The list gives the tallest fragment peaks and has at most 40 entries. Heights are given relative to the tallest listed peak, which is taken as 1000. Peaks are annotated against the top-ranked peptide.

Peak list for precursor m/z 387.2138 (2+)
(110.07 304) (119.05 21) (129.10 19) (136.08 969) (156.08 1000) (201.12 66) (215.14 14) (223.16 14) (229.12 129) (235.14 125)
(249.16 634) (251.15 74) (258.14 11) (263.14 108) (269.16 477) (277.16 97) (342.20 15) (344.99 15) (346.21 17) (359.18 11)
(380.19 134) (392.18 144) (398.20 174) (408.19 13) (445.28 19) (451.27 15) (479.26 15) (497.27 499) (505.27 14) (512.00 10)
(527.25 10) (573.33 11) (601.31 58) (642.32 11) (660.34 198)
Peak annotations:
y1+ 156.08
Y immonium 136.08
a2+ 249.16
y4+ 497.27
y2+ 269.16
H immonium 110.07
y5+ 660.34
y3+ 398.20
internal YVE 392.18
y3-H2O+ 380.19
internal VE 229.12
internal YV-CO 235.14
internal YV 263.14
b2+ 277.16
y2-H2O+ 251.15
internal VE-CO 201.12
internal VEL 342.20
y4-H2O+ 479.26
b4+ 505.27
y5-H2O+ 642.32
Peptide call: LYVELH
Assignment confidence: 98%
Lower-ranked matches: none found
Elemental formula: C37H56N8O10 | Share of listed intensity explained: 95% | Backbone bonds with an ion: 5 of 5 | Observed mass: 772.413 Da | Order taken from the database: none

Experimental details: Sampled organism(s): Homo sapiens. Fragmented using HCD.